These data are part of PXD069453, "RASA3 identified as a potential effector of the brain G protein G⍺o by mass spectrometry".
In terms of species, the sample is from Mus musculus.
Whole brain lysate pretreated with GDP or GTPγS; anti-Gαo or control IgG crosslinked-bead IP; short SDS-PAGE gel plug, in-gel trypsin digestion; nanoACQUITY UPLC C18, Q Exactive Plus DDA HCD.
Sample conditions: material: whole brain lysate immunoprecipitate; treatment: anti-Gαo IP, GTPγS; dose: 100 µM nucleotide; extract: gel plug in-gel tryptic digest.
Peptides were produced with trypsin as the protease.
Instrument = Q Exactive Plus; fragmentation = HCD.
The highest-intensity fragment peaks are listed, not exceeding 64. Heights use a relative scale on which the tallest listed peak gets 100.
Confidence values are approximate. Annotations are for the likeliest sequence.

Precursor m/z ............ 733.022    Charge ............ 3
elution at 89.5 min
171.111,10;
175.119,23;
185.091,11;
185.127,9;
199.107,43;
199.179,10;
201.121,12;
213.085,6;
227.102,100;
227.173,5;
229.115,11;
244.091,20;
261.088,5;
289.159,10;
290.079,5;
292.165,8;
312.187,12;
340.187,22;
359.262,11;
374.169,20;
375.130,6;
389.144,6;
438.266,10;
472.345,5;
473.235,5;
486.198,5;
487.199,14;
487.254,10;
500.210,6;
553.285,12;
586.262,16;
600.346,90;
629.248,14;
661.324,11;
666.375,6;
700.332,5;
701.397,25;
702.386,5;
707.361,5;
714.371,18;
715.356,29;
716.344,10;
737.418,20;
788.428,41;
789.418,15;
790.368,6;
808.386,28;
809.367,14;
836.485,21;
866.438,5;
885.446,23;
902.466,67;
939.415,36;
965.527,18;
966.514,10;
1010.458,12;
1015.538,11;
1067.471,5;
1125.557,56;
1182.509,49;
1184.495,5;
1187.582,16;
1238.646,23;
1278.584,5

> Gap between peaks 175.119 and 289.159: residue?
Gap of 114.040 observed, consistent with residue mass 114.043 for asparagine (N).

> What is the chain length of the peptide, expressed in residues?
20 amino acid residues.

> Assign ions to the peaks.
175.119 = y1, 289.159 = y2, 600.346 = y5, 701.397 = y6, 788.428 = y7, 902.466 = y8, 1015.538 = y9, 1187.582 = y11, 487.254 = b4, 661.324 = b6, 808.386 = b7, 939.415 = b8, 1010.458 = b9, 1067.471 = b10, 1182.509 = b11, 292.165 = y5-NH3++, 885.446 = y8-NH3, 790.368 = b7-H2O, 1278.584 = b12-NH3, 171.111 = TP-CO internal, 199.107 = TP internal, 244.091 = AGD internal, 375.130 = MAGD internal

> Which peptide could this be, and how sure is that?
KQTESSFMAGDINSTPTLNR
Confidence in the match: 0.99